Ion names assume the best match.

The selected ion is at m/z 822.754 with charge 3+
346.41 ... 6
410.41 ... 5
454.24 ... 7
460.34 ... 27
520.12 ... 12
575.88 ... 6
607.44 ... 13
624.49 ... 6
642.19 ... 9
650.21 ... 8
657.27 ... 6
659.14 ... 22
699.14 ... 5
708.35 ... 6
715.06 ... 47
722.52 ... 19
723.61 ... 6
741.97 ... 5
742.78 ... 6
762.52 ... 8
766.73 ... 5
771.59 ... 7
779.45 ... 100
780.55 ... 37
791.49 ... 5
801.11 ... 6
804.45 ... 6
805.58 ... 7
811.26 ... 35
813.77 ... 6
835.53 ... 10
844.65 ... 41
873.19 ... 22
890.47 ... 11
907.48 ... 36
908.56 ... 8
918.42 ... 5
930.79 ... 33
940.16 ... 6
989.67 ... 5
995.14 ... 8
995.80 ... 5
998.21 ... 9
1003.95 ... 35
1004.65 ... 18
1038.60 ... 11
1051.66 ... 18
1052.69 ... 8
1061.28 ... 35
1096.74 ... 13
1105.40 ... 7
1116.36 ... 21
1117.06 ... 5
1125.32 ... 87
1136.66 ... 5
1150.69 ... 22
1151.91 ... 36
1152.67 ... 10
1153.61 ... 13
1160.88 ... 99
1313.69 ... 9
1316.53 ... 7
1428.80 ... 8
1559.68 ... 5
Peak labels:
  346.41 y3
  460.34 y4
  520.12 y9++
  575.88 b11++
  607.44 y5
  624.49 b6-H2O
  659.14 y11++
  708.35 y12++
  715.06 b13++
  722.52 y6
  723.61 y6 M+1
  771.59 b14-H2O++
  779.45 y7
  791.49 y14-H2O++
  835.53 b15-H2O++
  844.65 b15++
  873.19 b16++
  890.47 y8-NH3
  907.48 y8
  908.56 y8 M+1
  930.79 b17++
  995.14 b18-H2O++
  998.21 y18++
  1003.95 b18++
  1038.60 y9
  1051.66 b10
  1052.69 b10 M+1
  1061.28 b19++
  1105.40 y20++
  1116.36 b20-H2O++
  1125.32 b20++
  1150.69 b11
  1151.91 b21-H2O++
  1153.61 y10
  1160.88 b21++
  1313.69 b12
  1316.53 y11
  1428.80 b13
Candidate: AWTLGLKPAIVYDMQGDFNQAK - likely / AWTLGIKPAIVYDMQGDFNQAK - long shot
Mass alone cannot separate the I and L versions.

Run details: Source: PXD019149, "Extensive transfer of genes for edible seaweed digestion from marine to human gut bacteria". Sampled organism(s): Bacteroides thetaiotaomicron. Conditions of this sample: strain: 3731. Protein digestion was performed with trypsin. Fragmentation by CID; spectra measured on LTQ Orbitrap Classic. Fragments were measured at unit resolution, so match them within 0.5 m/z.